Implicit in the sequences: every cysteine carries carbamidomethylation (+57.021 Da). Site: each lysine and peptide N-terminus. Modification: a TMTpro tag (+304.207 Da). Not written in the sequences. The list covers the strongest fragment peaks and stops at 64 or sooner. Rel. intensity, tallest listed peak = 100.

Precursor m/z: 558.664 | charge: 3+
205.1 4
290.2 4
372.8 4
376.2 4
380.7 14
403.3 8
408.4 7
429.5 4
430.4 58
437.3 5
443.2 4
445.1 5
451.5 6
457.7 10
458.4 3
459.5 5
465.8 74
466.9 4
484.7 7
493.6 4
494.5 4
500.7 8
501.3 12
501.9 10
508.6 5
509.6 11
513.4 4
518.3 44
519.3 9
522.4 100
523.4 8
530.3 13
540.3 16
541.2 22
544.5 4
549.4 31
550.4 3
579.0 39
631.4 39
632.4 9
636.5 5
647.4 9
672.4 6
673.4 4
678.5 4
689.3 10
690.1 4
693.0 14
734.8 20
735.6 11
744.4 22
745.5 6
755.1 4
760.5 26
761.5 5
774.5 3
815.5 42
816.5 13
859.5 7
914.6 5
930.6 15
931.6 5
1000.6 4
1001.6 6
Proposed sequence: LDNLVAILDIN[+0.9840]R
Confidence in the match: confident, 98%
Mods: deamidation on N11
Monoisotopic mass: 1672.9684 Da
Explained intensity: 68%
Backbone bonds with an ion: 8 of 11
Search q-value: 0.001
Source protein: Transketolase (TKT, P29401)
Neutral mass: 1672.970 Da
Fragment ions:
b7 2+: 522.4
b6 2+: 465.8
b5 2+: 430.4
y4: 518.3
y7: 815.5
b8 2+: 579.0
y5: 631.4
b4: 760.5
y6: 744.4
b6: 930.6
b10 2+: 693.0
y7 iso1: 816.5
y4-NH3: 501.3
y8 2+: 457.7
y5 iso1: 632.4
b3: 647.4
y4 iso1: 519.3
y3: 403.3
y7 2+: 408.4
b5: 859.5
y6 iso1: 745.5
y8: 914.6
b4 iso1: 761.5
b9 2+: 636.5
b6 iso1: 931.6
y2: 290.2
y6 2+: 372.8
b7-H2O 2+: 513.4

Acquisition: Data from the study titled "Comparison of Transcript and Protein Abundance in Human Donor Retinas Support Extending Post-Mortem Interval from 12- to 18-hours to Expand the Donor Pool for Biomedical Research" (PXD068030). The sample derives from Homo sapiens. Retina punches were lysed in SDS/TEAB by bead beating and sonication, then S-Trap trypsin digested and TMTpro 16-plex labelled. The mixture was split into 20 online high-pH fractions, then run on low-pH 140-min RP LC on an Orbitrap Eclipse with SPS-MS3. Recorded for this sample: material: retina (macular punch inferior to fovea); mixed in multiplex: post-mortem interval 12 h and 18 h, 7 donors; fraction: high pH fraction 30% acetonitrile. The protease used was trypsin. These are CID spectra acquired on Orbitrap Eclipse. MS2 resolution: low (0.5 m/z tolerance).